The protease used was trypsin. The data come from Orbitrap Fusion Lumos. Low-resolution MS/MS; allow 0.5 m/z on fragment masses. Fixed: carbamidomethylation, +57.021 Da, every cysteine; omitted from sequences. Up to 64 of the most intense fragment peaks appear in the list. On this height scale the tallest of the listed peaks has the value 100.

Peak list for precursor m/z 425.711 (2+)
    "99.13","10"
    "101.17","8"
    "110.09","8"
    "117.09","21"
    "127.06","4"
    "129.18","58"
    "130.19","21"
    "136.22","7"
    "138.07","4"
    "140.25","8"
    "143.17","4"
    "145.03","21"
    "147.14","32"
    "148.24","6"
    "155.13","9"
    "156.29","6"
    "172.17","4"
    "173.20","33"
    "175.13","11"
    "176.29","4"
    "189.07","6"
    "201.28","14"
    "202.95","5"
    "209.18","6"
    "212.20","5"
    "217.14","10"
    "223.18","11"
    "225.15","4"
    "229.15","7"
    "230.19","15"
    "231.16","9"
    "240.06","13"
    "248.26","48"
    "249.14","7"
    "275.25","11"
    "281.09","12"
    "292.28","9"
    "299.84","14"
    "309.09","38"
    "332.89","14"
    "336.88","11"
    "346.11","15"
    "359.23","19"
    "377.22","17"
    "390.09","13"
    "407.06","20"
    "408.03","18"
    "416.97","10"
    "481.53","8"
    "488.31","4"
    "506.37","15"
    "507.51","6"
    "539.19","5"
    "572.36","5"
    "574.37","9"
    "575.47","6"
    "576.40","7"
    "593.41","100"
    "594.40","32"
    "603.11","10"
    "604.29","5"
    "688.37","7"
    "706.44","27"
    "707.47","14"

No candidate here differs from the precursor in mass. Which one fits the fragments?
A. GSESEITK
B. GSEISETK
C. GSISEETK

Result: C, GSISEETK.

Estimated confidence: 0.99
Peaks accounted for: y5 = 593.41, y1-18 = 129.18, y2 = 248.26, y1 = 147.14, y5 13C = 594.40, y6 = 706.44, b2 = 145.03, a2 = 117.09, y3-18 = 359.23, y3 = 377.22, y4 = 506.37, a3 or y2-18 = 230.19, y6 13C = 707.47, b3-18 = 240.06, precursor-18^2 = 416.97, y5-17 = 576.40, y6-18 = 688.37, y4 13C = 507.51, b2-18 = 127.06, y4-18 = 488.31